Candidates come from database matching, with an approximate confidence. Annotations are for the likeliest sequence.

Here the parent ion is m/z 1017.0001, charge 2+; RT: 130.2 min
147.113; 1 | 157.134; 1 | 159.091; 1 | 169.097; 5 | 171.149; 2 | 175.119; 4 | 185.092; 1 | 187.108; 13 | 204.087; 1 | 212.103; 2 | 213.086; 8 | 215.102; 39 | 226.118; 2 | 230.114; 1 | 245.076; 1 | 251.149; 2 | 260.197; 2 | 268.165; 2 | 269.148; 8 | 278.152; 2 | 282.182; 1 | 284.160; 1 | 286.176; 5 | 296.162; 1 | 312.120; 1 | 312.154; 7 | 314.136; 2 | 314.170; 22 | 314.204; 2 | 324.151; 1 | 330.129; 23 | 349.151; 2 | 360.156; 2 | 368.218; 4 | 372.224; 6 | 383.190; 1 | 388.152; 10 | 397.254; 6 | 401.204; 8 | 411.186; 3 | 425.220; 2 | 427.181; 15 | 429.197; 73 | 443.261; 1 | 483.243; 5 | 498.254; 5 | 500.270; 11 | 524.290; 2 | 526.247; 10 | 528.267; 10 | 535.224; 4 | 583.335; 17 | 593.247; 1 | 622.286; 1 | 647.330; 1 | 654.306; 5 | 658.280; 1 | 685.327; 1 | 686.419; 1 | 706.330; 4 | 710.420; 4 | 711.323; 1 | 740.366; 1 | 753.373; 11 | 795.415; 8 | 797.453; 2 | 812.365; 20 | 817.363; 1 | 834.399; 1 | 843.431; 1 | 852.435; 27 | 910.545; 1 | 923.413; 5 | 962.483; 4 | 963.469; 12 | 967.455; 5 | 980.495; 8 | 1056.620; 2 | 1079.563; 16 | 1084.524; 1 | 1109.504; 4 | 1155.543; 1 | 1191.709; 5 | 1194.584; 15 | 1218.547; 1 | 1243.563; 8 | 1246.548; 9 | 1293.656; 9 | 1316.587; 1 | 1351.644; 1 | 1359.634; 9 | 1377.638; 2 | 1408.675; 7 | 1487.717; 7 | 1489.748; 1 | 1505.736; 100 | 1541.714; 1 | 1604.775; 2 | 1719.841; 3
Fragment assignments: 147.113 [y1], 159.091 [imm. W], 185.092 [internal PD-CO], 187.108 [a2], 213.086 [internal PD], 215.102 [b2], 251.149 [internal HL], 260.197 [y2], 286.176 [a3], 296.162 [b3-H2O], 312.154 [internal DVP], 314.170 [b3], 330.129 [internal DVD], 397.254 [y3], 401.204 [a4], 411.186 [b4-H2O], 427.181 [internal DVPD], 429.197 [b4], 500.270 [a5], 526.247 [internal PDVDV], 528.267 [b5], 583.335 [y4], 647.330 [y11(2+)], 654.306 [internal PDVDVQ], 753.373 [y13(2+)], 795.415 [y6], 852.435 [y7], 962.483 [y8-H2O], 963.469 [y8-NH3], 980.495 [y8], 1079.563 [y9], 1194.584 [y10], 1293.656 [y11], 1408.675 [y12], 1487.717 [y13-H2O], 1505.736 [y13], 1719.841 [y15]
Call: VDVDVPDVDVQGPDWHLK
Confidence: 99%
Chemical formula: C91H137N23O30 | Theoretical neutral mass: 2031.9902 Da | Explained intensity: 73% | Measured neutral mass: 2031.986 Da | Order not fixed by the main ion series: V1-D2, P13-D14
Likely co-fragmented peptide: NSFSFSDEKLNSPTDSTPALLSPAVAPQK (3+, m/z 1016.84): 349.151 [b3], 372.224 [y3], 443.261 [y4], 710.420 [y7], 797.453 [y8], 1191.709 [y12]

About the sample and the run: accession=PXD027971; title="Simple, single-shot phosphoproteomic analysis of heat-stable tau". Species listed for the study: Macaca mulatta and Rattus norvegicus. Experimental condition: material: dorsolateral prefrontal cortex; time: 25.3 years of age; age group: aged; extract: heat-stable fraction, total lysate (unenriched). Proteins were proteolysed with trypsin. Measured on Q Exactive.